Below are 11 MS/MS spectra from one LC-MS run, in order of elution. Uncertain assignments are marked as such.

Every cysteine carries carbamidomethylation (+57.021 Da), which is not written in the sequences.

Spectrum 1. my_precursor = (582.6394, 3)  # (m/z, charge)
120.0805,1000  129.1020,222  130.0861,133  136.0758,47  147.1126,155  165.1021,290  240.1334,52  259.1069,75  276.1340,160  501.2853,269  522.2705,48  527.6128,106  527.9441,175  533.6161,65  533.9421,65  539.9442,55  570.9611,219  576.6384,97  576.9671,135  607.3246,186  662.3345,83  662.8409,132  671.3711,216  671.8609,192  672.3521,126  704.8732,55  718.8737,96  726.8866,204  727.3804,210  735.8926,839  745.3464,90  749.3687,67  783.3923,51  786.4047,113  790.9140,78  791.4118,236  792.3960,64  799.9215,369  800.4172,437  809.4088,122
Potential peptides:
1. FQEKPDRRHELYK | 0.99
Modifications: none
Calculated monoisotopic mass: 1744.9009 Da
Precursor neutral mass: 1744.896 Da
Fragment matches: F immonium (120.0805), y1-18 (129.1020), y1-17 (130.0861), Y immonium (136.0758), y1 (147.1126), b2-17 (259.1069), b2 (276.1340), y7^2+ (501.2853), y12^3+ (533.6161), p-18^3+ (576.6384), p-17^3+ (576.9671), y9^2+ (607.3246), b10^2+ (662.3345), b10^2+ iso1 (662.8409), y10^2+ (671.3711), b11^2+ (718.8737), y11-18^2+ (726.8866), y11-17^2+ (727.3804), y11^2+ (735.8926), b6 (745.3464), y12-18^2+ (790.9140), y12^2+ (799.9215), y12^2+ iso1 (800.4172)

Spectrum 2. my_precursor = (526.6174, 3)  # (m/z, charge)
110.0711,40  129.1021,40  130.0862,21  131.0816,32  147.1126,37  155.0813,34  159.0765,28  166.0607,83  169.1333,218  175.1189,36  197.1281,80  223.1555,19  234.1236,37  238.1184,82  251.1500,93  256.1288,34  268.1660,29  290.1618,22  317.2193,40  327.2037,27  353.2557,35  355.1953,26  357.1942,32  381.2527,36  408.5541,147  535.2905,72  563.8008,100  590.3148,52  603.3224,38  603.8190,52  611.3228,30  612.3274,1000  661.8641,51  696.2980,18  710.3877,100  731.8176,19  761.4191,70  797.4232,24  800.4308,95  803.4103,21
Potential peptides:
1. ASPVPGPGTPTRTPSR | 0.90
Modifications: none
Calculated monoisotopic mass: 1576.8322 Da
Precursor neutral mass: 1576.830 Da
Fragment matches: a2 (131.0816), internal PG (155.0813), b2 (159.0765), internal PV-28 (169.1333), y1 (175.1189), internal PV (197.1281), b3-18 (238.1184), b3 (256.1288), a4 (327.2037), b4 (355.1953), y10^2+ (535.2905), y11^2+ (563.8008), y12-18^2+ (603.3224), y12-17^2+ (603.8190), y12^2+ (612.3274), y13^2+ (661.8641), y14^2+ (710.3877), y7-17 (797.4232)

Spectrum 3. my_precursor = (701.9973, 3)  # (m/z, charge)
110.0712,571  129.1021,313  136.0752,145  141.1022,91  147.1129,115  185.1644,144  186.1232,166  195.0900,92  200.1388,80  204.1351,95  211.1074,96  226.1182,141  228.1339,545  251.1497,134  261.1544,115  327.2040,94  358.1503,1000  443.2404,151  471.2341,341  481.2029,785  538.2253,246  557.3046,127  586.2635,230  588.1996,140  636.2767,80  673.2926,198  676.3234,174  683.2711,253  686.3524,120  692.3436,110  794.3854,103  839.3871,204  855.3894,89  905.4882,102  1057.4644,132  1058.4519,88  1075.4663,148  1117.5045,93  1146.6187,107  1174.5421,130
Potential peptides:
1. SADKDPM[Oxidation]LLSGTHVMEGSGR | 0.60
Precursor neutral mass: 2102.970 Da
Fragment matches: H immonium (110.0712), y6 (636.2767), b13-18^2+ (676.3234), y15^2+ (794.3854), y8-17 (855.3894), y11 (1117.5045)

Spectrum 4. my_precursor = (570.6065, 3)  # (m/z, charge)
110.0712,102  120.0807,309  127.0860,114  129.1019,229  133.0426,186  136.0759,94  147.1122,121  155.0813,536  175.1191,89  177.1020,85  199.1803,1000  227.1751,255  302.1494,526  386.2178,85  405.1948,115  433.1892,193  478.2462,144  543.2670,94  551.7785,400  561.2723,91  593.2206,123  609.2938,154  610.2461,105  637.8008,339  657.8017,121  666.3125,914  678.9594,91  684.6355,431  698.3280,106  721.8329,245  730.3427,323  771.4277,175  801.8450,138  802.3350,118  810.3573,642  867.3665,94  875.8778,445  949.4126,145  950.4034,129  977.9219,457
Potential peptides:
1. M[Oxidation]DEGNFKTPDIDLAK | 0.60
Precursor neutral mass: 1708.798 Da
Fragment matches: F immonium (120.0807), y1-18 (129.1019), y1 (147.1122), y7^2+ (386.2178), y7 (771.4277)

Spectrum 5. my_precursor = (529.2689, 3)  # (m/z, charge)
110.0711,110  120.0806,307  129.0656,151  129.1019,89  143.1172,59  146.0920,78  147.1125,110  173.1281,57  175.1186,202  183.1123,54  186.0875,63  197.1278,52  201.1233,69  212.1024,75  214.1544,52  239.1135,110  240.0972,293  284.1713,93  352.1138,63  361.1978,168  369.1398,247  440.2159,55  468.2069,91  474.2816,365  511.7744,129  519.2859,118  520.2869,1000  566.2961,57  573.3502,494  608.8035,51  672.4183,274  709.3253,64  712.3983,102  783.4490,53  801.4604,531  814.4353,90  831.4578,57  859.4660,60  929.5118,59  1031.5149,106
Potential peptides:
1. QAAVGQGDFSLLDHK | 0.90
Modifications: none
Calculated monoisotopic mass: 1584.7896 Da
Precursor neutral mass: 1584.785 Da
Fragment matches: H immonium (110.0711), F immonium (120.0806), y1-18 (129.1019), y1 (147.1125), y2 (284.1713), y11^2+ (608.8035), b8-18 (709.3253), y6 (712.3983), y7 (859.4660), y9 (1031.5149)

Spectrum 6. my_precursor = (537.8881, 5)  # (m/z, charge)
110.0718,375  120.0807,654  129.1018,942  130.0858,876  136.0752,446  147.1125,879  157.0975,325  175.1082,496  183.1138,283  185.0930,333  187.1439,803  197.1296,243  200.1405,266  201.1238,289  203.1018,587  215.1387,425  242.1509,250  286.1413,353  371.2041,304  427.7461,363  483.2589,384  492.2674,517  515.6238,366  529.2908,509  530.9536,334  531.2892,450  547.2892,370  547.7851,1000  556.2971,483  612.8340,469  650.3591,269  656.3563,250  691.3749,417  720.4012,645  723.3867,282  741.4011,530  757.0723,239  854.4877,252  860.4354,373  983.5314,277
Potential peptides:
1. TTTLTTTQRELSQLQELSNHQKK | 0.90
Modifications: none
Calculated monoisotopic mass: 2684.4093 Da
Precursor neutral mass: 2684.404 Da
Fragment matches: H immonium (110.0718), y1-18 (129.1018), y1-17 (130.0858), y1 (147.1125), a2 (175.1082), internal LS-18 (183.1138), b2-18 (185.0930), internal TL-28 (187.1439), internal TL-18 (197.1296), internal LS (201.1238), b2 (203.1018), internal TL (215.1387), internal QL (242.1509), b3-18 (286.1413), y6^2+ (371.2041), y7^2+ (427.7461), y8-18^2+ (483.2589), y8^2+ (492.2674), y9-18^2+ (547.2892), y9-17^2+ (547.7851), y9^2+ (556.2971), y10^2+ (612.8340), y18^3+ (723.3867), y6 (741.4011), y19^3+ (757.0723), y7 (854.4877), y8 (983.5314)

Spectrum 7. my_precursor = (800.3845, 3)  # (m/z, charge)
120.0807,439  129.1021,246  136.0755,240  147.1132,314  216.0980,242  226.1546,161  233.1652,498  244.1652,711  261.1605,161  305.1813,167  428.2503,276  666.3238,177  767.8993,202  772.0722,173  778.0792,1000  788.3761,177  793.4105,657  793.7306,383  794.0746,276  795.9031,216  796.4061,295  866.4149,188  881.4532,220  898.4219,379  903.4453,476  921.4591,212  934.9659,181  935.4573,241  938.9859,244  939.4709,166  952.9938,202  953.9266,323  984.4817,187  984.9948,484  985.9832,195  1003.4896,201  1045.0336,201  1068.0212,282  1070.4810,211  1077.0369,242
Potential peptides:
1. LFSQQGYFLQM[Oxidation]HPDGTIDGTK | 0.90
Modifications: oxidation on M11
Calculated monoisotopic mass: 2398.1263 Da
Precursor neutral mass: 2398.132 Da
Fragment matches: F immonium (120.0807), y1-18 (129.1021), Y immonium (136.0755), y1 (147.1132), a2 (233.1652), b2 (261.1605), y3 (305.1813), y14^2+ (788.3761), y16^2+ (898.4219), y9 (903.4453)

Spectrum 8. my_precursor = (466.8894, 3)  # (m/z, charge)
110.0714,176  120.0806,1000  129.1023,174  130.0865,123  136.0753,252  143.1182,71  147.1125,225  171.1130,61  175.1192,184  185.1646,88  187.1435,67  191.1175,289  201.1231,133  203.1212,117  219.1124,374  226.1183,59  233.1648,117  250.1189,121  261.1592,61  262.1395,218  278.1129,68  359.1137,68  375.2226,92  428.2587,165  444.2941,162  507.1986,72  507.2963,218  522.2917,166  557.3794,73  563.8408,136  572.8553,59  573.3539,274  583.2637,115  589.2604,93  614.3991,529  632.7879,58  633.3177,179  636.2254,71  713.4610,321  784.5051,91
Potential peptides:
1. NYNDELQFLDK | 0.99
Modifications: none
Calculated monoisotopic mass: 1397.6463 Da
Precursor neutral mass: 1397.646 Da
Fragment matches: F immonium (120.0806), y1-18 (129.1023), y1-17 (130.0865), Y immonium (136.0753), y1 (147.1125), a2 (250.1189), y2 (262.1395), b2 (278.1129), y3 (375.2226), y4 (522.2917), y5-17 (633.3177), b5 (636.2254)

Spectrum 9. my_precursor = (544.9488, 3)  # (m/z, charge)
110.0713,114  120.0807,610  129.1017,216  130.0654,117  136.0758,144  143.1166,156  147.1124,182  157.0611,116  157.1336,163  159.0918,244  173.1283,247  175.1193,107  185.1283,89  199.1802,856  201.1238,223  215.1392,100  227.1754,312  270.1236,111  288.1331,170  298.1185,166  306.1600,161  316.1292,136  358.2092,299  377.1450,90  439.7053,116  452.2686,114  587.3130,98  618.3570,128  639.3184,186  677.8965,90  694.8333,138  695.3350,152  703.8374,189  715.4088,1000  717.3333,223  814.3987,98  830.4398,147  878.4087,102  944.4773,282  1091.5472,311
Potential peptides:
1. LLEWFNDPSLRDK | 0.99
Modifications: none
Calculated monoisotopic mass: 1631.8308 Da
Precursor neutral mass: 1631.825 Da
Fragment matches: F immonium (120.0807), y1-18 (129.1017), y1 (147.1124), W immonium (159.0918), internal SL-28 (173.1283), a2 (199.1802), internal SL (201.1238), b2 (227.1754), internal EW-28 (288.1331), internal EW-18 (298.1185), internal EW (316.1292), y6^2+ (358.2092), internal FND (377.1450), y5 (618.3570), y10^2+ (639.3184), y11-18^2+ (694.8333), y11-18^2+ iso1 (695.3350), y11^2+ (703.8374), y6 (715.4088), y7 (830.4398), y8 (944.4773), y9 (1091.5472)

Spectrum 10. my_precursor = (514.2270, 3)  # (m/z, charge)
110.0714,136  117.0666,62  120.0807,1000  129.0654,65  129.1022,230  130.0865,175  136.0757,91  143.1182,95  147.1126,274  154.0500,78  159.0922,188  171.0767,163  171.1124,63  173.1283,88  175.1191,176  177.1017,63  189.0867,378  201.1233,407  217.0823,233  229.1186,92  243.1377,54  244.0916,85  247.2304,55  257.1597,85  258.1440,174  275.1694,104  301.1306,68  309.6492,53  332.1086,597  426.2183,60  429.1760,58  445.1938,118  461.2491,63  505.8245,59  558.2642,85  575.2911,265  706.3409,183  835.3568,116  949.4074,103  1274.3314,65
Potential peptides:
1. SEDLFNEMNWQK | 0.99
Modifications: none
Calculated monoisotopic mass: 1539.6664 Da
Precursor neutral mass: 1539.659 Da
Fragment matches: F immonium (120.0807), y1-18 (129.1022), y1-17 (130.0865), y1 (147.1126), W immonium (159.0922), a2 (189.0867), internal DL-28 (201.1233), b2 (217.0823), internal DL (229.1186), internal NE (244.0916), y2-18 (257.1597), y2-17 (258.1440), y2 (275.1694), internal NW (301.1306), b3 (332.1086), b4 (445.1938), y3 (461.2491), y4-17 (558.2642), y4 (575.2911), y5 (706.3409), b7 (835.3568), y7 (949.4074)

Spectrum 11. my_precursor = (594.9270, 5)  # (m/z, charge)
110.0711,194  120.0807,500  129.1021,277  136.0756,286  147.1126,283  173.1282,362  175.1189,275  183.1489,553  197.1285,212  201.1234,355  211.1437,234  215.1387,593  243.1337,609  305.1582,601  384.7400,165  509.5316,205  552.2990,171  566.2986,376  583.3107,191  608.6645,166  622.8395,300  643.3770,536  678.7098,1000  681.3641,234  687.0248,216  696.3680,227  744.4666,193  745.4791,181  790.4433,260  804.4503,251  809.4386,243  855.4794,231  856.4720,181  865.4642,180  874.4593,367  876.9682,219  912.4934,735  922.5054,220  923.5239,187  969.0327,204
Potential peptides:
1. RDKPVTVVQSIGTEVIGTLRPDYRDR | 0.60
Precursor neutral mass: 2969.599 Da
Fragment matches: Y immonium (136.0756), y1 (175.1189), y4^2+ (305.1582), y15^3+ (583.3107), y11^2+ (681.3641), y15-18^2+ (865.4642), y15^2+ (874.4593)

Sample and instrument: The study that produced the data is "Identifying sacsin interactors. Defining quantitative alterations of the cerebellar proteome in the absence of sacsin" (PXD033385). Species listed for the study: Homo sapiens and Mus musculus. Sample conditions: strain: C57BL/6; material: cerebellum; genotype: Sacs knockout; extract: whole tissue lysate (8 M urea); method: Orbitrap Exploris 480. Protease for the digest: trypsin. The spectra were recorded with HCD fragmentation.